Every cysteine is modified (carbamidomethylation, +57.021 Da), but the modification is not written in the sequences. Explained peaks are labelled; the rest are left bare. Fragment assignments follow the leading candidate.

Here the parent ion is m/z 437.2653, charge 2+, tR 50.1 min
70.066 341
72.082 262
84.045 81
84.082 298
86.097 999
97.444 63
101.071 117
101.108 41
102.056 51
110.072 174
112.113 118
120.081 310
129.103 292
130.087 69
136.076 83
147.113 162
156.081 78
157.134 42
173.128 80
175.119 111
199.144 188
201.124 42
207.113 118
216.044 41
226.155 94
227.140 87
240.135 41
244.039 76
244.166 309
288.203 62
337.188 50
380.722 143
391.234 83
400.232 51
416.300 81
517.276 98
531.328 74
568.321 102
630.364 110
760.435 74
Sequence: none found
Precursor neutral mass: 872.516 Da

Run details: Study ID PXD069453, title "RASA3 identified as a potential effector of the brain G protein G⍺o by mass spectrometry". Origin (species): Mus musculus. Proteolysis was carried out with trypsin. The peptide ions were fragmented by HCD; the mass spectrometer was Q Exactive Plus.